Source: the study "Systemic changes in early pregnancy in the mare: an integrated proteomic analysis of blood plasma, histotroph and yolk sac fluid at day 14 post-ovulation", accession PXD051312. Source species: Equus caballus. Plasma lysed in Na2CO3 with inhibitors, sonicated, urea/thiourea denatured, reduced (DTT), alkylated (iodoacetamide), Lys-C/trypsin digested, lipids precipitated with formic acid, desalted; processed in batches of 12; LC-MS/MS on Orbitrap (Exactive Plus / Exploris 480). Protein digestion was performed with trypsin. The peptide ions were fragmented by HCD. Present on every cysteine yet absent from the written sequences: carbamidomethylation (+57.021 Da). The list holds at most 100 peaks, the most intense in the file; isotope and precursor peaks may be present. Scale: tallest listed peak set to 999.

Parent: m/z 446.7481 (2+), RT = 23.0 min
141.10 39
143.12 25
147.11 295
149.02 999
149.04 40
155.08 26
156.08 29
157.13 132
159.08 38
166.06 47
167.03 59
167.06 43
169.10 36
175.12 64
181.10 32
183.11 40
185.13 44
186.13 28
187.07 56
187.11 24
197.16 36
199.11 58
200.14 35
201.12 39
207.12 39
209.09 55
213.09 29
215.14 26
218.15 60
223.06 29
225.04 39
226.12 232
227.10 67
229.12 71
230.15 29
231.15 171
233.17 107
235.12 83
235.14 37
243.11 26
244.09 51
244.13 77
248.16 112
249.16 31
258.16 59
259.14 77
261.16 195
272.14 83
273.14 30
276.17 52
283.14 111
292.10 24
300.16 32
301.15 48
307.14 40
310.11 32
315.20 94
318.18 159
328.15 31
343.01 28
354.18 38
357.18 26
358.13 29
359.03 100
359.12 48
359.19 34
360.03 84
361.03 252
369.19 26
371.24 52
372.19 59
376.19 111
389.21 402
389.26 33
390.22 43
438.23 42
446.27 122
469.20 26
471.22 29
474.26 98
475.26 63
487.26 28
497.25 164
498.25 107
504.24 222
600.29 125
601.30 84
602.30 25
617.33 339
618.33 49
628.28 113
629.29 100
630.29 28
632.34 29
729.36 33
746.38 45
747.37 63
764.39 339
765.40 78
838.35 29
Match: KFLDAGNK
Reliability: 99%
Next best: n/a
Monoisotopic mass: 891.4814 Da
Precursor error: +0.3 ppm
Backbone bonds with an ion: 7 of 7
Residues whose order the peaks leave open: none
Annotated peaks: y(1) at 147.11, internal AGN at 243.11, internal DAG at 244.09, y(2)-NH3 at 244.13, b(2)-H2O at 258.16, b(2)-NH3 at 259.14, y(2) at 261.16, b(2) at 276.17, y(6)-H2O²⁺ at 300.16, y(3)-NH3 at 301.15, y(3) at 318.18, internal LDAG at 357.18, internal DAGN at 358.13, b(3)-H2O at 371.24, y(4)-NH3 at 372.19, internal FLD at 376.19, y(4) at 389.21, b(3) at 389.26, y(4) isotope at 390.22, p-NH3²⁺ at 438.23, y(5) at 504.24, y(6)-NH3 at 600.29, y(6)-NH3 isotope at 601.30, y(6)-NH3 2nd isotope at 602.30, y(6) at 617.33, y(6) isotope at 618.33, b(6) at 632.34, b(7)-NH3 at 729.36, b(7) at 746.38, y(7)-NH3 at 747.37, y(7) at 764.39, y(7) isotope at 765.40